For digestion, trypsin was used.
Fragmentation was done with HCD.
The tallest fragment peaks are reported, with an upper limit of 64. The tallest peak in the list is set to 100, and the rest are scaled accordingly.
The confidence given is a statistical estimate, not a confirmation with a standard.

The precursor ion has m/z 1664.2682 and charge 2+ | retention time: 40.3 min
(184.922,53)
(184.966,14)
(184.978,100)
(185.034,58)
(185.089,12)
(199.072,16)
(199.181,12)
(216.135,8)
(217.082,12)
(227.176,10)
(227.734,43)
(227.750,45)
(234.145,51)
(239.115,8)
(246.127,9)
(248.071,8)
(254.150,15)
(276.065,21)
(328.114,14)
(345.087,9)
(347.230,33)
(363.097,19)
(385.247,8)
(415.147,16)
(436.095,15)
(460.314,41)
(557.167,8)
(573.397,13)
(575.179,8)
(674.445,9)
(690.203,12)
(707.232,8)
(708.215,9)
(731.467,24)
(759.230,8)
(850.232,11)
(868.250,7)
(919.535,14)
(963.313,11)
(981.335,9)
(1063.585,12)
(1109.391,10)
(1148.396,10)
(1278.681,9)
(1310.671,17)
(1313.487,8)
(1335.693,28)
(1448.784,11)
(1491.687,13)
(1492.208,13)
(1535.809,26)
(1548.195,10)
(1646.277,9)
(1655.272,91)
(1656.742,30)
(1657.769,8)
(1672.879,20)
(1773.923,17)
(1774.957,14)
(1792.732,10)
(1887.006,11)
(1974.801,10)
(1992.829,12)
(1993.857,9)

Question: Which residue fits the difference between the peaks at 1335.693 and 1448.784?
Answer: The difference is 113.091, which corresponds to leucine or isoleucine (L/I), residue mass 113.084.

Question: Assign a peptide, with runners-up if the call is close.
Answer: ESESC[Carbamidomethyl]DC[Carbamidomethyl]LQGFQLTHSLGGGTGSGMGTLLISK
Confidence: secure, 99%

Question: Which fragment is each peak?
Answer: b2-H2O (199.072); int. LL-CO (199.181); y2-H2O (216.135); b2 (217.082); int. LL (227.176); y2 (234.145); int. TH (239.115); int. SC[Carbamidomethyl] (248.071); int. C[Carbamidomethyl]D (276.065); b3-H2O (328.114); int. SC[Carbamidomethyl]D-H2O (345.087); y3 (347.230); int. SC[Carbamidomethyl]D (363.097); int. GTLL (385.247); b4-H2O (415.147); int. C[Carbamidomethyl]DC[Carbamidomethyl] (436.095); y4 (460.314); y5 (573.397); b5-H2O (575.179); y6 (674.445); b6-H2O (690.203); b6 (708.215); y7 (731.467); b7-H2O (850.232); b7 (868.250); y9 (919.535); b8-H2O (963.313); b8 (981.335); y11 (1063.585); b9 (1109.391); b10-H2O (1148.396); y14 (1278.681); y26^2+ (1310.671); b11 (1313.487); y15 (1335.693); y16 (1448.784); y17 (1535.809); precursor-H2O^2+ (1655.272); y18 (1672.879); y19 (1773.923); b15 (1792.732); y20 (1887.006); b17 (1992.829)

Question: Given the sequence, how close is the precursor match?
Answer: Since the calculated m/z is 1664.2681, the error works out to 0.0 ppm.

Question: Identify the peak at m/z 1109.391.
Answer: m/z 1109.391 represents b9, namely the first 9 residues (ESESCDCLQ), charge 1+.

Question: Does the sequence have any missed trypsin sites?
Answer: No, none.

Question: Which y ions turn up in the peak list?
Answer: y2, y3, y4, y5, y6, y7, y9, y11, y14, y15, y16, y17, y18, y19, y20 and y26.